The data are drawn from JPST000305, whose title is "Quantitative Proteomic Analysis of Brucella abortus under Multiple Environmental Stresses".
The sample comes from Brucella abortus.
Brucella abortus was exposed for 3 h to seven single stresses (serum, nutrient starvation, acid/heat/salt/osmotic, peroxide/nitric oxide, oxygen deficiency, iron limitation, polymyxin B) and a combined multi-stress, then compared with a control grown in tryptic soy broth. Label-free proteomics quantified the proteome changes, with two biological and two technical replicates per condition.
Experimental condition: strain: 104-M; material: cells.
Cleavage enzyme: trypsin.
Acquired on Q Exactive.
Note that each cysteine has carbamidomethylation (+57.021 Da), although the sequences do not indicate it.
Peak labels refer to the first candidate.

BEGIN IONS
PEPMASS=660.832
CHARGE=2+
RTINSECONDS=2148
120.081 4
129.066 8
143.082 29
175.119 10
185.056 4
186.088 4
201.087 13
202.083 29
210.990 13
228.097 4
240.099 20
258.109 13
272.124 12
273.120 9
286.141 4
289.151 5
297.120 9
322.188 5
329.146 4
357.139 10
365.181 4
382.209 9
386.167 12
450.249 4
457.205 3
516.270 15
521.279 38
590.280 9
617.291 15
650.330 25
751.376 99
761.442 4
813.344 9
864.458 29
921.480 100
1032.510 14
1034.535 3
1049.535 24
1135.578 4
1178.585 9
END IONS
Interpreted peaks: 175.119 (y1 +R) | 322.188 (y2 +F) | 450.249 (y3 +Q) | 521.279 (y4 +A) | 650.330 (y5 +E) | 751.376 (y6 +T) | 864.458 (y7 +I) | 921.480 (y8 +G) | 1049.535 (y9 +Q) | 1178.585 (y10 +E) | 143.082 (b2 +AA) | 272.124 (b3 +E) | 457.205 (b5 +QG) | 1032.510 (y9-NH3) | 516.270 (y9-H2O(2+)) | 186.088 (int. QG) | 201.087 (int. AE) | 240.099 (int. EQ-H2O) | 258.109 (int. EQ) | 329.146 (int. AEQ) | 386.167 (int. AEQG) | 120.081 (imm(F))
Top candidate: AAEQGITEAQFR
Assignment confidence: confident
Competing matches: none
Calculated monoisotopic mass: 1319.6470 Da
Bond coverage: 10 of 11
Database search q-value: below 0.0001
Source protein: Sel1 repeat family protein (BruAb1_1693, Q57BH2)
Location: 146-157
Protein's organism: Brucella abortus
Order not shown by the fragments: none